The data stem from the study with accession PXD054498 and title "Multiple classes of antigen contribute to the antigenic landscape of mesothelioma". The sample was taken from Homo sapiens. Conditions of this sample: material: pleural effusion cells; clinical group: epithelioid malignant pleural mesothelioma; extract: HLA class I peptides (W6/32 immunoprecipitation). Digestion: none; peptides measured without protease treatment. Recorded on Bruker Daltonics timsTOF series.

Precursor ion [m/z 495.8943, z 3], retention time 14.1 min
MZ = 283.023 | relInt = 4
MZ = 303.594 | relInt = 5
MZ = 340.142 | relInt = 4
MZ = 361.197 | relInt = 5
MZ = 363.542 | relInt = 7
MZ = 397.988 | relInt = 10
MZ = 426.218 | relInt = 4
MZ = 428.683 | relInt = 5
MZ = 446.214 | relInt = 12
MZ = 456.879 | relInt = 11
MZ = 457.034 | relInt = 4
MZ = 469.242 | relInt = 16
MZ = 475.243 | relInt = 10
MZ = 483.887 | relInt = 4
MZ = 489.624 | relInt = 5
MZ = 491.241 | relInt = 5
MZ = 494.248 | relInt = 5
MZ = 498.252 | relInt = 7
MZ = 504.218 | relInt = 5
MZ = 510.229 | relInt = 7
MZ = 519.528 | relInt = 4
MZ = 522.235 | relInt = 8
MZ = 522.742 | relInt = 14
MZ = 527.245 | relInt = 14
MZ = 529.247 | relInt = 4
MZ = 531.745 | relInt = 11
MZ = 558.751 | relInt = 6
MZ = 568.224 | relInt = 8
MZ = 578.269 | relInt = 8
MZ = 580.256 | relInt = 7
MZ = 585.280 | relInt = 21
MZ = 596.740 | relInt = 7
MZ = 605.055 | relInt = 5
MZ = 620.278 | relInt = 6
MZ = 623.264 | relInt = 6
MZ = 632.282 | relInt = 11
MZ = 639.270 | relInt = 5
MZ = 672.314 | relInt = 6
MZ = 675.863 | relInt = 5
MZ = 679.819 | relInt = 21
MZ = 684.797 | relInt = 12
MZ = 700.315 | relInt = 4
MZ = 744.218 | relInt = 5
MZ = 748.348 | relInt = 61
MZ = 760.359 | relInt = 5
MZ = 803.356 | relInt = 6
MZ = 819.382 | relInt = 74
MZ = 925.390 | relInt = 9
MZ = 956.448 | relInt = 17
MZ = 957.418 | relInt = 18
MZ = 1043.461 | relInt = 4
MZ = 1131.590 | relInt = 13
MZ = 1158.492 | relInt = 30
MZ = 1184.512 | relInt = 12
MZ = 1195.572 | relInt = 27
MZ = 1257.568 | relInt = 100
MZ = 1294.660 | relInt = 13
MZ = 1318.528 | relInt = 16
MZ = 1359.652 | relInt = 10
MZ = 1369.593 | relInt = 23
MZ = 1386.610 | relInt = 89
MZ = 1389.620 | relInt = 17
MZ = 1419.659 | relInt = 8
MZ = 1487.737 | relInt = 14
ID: VEVDSHAYSHRW - 0.99
Modifications: none
Precursor mass error: -12.5 ppm
Intensity explained: 52%
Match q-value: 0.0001
Neutral mass: 1484.661 Da
Order not fixed by the main ion series: R11-W12
Identified fragments:
MZ = 283.023 | relInt = 4 | ion = ?
MZ = 303.594 | relInt = 5 | ion = ?
MZ = 340.142 | relInt = 4 | ion = ?
MZ = 361.197 | relInt = 5 | ion = y2
MZ = 363.542 | relInt = 7 | ion = ?
MZ = 397.988 | relInt = 10 | ion = ?
MZ = 426.218 | relInt = 4 | ion = ?
MZ = 428.683 | relInt = 5 | ion = ?
MZ = 446.214 | relInt = 12 | ion = ?
MZ = 456.879 | relInt = 11 | ion = ?
MZ = 457.034 | relInt = 4 | ion = ?
MZ = 469.242 | relInt = 16 | ion = ?
MZ = 475.243 | relInt = 10 | ion = ?
MZ = 483.887 | relInt = 4 | ion = ?
MZ = 489.624 | relInt = 5 | ion = ?
MZ = 491.241 | relInt = 5 | ion = ?
MZ = 494.248 | relInt = 5 | ion = ?
MZ = 498.252 | relInt = 7 | ion = y3
MZ = 504.218 | relInt = 5 | ion = ?
MZ = 510.229 | relInt = 7 | ion = ?
MZ = 519.528 | relInt = 4 | ion = ?
MZ = 522.235 | relInt = 8 | ion = y8(2+)
MZ = 522.742 | relInt = 14 | ion = ?
MZ = 527.245 | relInt = 14 | ion = ?
MZ = 529.247 | relInt = 4 | ion = ?
MZ = 531.745 | relInt = 11 | ion = ?
MZ = 558.751 | relInt = 6 | ion = ?
MZ = 568.224 | relInt = 8 | ion = ?
MZ = 578.269 | relInt = 8 | ion = ?
MZ = 580.256 | relInt = 7 | ion = ?
MZ = 585.280 | relInt = 21 | ion = y4
MZ = 596.740 | relInt = 7 | ion = ?
MZ = 605.055 | relInt = 5 | ion = ?
MZ = 620.278 | relInt = 6 | ion = y10-18(2+)
MZ = 623.264 | relInt = 6 | ion = ?
MZ = 632.282 | relInt = 11 | ion = b11-18(2+)
MZ = 639.270 | relInt = 5 | ion = ?
MZ = 672.314 | relInt = 6 | ion = ?
MZ = 675.863 | relInt = 5 | ion = ?
MZ = 679.819 | relInt = 21 | ion = ?
MZ = 684.797 | relInt = 12 | ion = y11-18(2+)
MZ = 700.315 | relInt = 4 | ion = ?
MZ = 744.218 | relInt = 5 | ion = ?
MZ = 748.348 | relInt = 61 | ion = y5
MZ = 760.359 | relInt = 5 | ion = ?
MZ = 803.356 | relInt = 6 | ion = ?
MZ = 819.382 | relInt = 74 | ion = y6
MZ = 925.390 | relInt = 9 | ion = ?
MZ = 956.448 | relInt = 17 | ion = y7
MZ = 957.418 | relInt = 18 | ion = ?
MZ = 1043.461 | relInt = 4 | ion = y8
MZ = 1131.590 | relInt = 13 | ion = ?
MZ = 1158.492 | relInt = 30 | ion = y9
MZ = 1184.512 | relInt = 12 | ion = ?
MZ = 1195.572 | relInt = 27 | ion = ?
MZ = 1257.568 | relInt = 100 | ion = y10
MZ = 1294.660 | relInt = 13 | ion = ?
MZ = 1318.528 | relInt = 16 | ion = ?
MZ = 1359.652 | relInt = 10 | ion = ?
MZ = 1369.593 | relInt = 23 | ion = y11-17
MZ = 1386.610 | relInt = 89 | ion = y11
MZ = 1389.620 | relInt = 17 | ion = ?
MZ = 1419.659 | relInt = 8 | ion = ?
MZ = 1487.737 | relInt = 14 | ion = ?